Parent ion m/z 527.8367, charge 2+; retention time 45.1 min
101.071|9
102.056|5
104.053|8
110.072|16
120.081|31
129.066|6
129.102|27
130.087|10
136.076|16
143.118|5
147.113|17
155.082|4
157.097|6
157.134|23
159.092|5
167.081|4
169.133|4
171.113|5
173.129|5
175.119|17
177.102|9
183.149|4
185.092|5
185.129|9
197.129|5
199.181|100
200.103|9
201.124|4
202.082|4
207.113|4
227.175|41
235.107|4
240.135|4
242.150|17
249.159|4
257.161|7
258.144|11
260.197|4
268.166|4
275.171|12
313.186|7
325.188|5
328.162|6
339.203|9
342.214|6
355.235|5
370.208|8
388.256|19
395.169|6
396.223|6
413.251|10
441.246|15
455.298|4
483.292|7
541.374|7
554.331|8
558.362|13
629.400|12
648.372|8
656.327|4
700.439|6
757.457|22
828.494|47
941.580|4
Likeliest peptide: LLAGAAGLLQK
Est. probability: 99%
Molecular formula: C48H87N13O13
Theoretical neutral mass: 1053.6546 Da
Mass error: +4.0 ppm
Share of listed intensity explained: 62%
Neutral mass: 1053.659 Da
Residues the ladder does not order: none
Ions assigned: imm Q (101.07), AG internal (129.07), y1-H2O+ (129.10), y1-NH3+ (130.09), GL-CO internal (143.12), y1+ (147.11), LA-CO internal (157.13), GL internal (171.11), LA internal (185.13), a2+ (199.18), AGA internal (200.10), b2+ (227.18), LQ internal (242.15), y2-H2O+ (257.16), y2-NH3+ (258.14), y2+ (275.17), LAGA internal (313.19), b4+ (355.24), y3+ (388.26), b7+ (554.33), y5+ (558.36), y6+ (629.40), y7+ (700.44), y8+ (757.46), y9+ (828.49), y10+ (941.58)

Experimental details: The sample was sourced from Drosophila melanogaster. The study asks how piRNA precursors from dual-strand clusters in Drosophila ovaries are exported from the nucleus, and identifies Bootlegger and Nxf3 as required factors. Nxf3 was immunoprecipitated from wild-type ovaries and its co-purifying proteins were identified by mass spectrometry. Sample details: strain: w1118; material: ovary; genotype: wild type (control); time: 3-5 days old; treatment: Nxf3 immunoprecipitation; extract: anti-Nxf3 immunoprecipitate, on-bead trypsin digest. The protease used was trypsin. Run on Q Exactive HF, fragmented with HCD.